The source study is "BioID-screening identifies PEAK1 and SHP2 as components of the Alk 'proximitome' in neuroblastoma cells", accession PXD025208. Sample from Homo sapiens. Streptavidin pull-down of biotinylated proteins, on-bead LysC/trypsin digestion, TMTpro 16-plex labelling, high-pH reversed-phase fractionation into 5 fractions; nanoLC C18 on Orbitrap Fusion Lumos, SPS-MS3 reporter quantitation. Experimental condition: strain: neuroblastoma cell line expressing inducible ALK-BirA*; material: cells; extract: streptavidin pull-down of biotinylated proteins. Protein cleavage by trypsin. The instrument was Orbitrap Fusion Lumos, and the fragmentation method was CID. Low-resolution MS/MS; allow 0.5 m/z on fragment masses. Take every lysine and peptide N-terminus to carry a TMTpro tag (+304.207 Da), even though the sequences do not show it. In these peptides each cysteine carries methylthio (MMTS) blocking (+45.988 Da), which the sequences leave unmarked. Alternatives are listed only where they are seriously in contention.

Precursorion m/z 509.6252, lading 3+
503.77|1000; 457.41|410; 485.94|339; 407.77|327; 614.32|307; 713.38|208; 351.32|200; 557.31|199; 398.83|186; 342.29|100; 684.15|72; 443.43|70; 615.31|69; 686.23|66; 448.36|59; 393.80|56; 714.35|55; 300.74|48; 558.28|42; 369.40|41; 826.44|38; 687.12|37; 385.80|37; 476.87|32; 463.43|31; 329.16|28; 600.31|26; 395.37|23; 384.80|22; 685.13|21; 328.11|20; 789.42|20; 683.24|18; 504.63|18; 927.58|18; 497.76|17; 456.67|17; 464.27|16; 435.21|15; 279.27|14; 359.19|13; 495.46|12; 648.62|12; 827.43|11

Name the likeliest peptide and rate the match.
  SAHTLVGPTPSR, very strong, 99%

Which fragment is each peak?
| m/z | ion |
|---|---|
| 503.77 | precursor-H2O+++ |
| 457.41 | b6++ |
| 485.94 | b7++ |
| 407.77 | b5++ |
| 614.32 | y6+ |
| 713.38 | y7+ |
| 351.32 | b4++ |
| 557.31 | y5+ |
| 398.83 | b5-H2O++ |
| 342.29 | b4-H2O++ or y3-NH3+ |
| 615.31 | y6+ iso1 |
| 448.36 | b6-H2O++ |
| 714.35 | y7+ iso1 |
| 300.74 | b3++ |
| 558.28 | y5+ iso1 |
| 826.44 | y8+ |
| 476.87 | b7-H2O++ |
| 463.43 | b2+ |
| 600.31 | b3+ |
| 827.43 | y8+ iso1 |

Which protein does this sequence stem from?
Isoform 3 of Treacle protein (TCOF1, Q13428-3), residues 1168 to 1179.